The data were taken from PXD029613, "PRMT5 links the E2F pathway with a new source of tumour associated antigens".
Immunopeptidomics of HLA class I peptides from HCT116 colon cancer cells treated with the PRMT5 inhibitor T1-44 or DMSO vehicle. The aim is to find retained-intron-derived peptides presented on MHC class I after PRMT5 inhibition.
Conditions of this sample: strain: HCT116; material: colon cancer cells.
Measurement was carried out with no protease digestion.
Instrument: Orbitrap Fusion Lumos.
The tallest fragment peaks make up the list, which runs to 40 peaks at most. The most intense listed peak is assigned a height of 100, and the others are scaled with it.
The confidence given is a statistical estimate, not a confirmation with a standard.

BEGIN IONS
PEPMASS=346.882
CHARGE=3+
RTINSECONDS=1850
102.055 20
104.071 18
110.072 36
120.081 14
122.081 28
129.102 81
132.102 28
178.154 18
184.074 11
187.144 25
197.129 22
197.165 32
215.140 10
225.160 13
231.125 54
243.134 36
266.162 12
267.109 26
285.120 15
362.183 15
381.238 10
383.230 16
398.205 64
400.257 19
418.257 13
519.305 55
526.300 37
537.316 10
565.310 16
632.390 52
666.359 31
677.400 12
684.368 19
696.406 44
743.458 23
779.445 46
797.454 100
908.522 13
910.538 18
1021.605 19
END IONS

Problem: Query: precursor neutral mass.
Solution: 1037.624 Da; that is (m/z − 1.00728) times 3.

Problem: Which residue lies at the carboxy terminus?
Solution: Leucine or isoleucine, symbol L/I.

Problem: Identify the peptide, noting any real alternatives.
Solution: KLTGIKHEL [0.99]

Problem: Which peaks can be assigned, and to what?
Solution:
  102.055 Imm-E
  110.072 Imm-H
  132.102 y1
  187.144 internal LT-CO
  197.129 internal LT-H2O
  215.140 internal LT
  225.160 b2-NH3
  243.134 y2-H2O
  266.162 internal KH
  267.109 internal HE
  381.238 b7-NH3++
  383.230 b4-NH3
  398.205 y3
  400.257 b4
  526.300 y4
  696.406 y6
  779.445 y7-H2O
  797.454 y7
  910.538 y8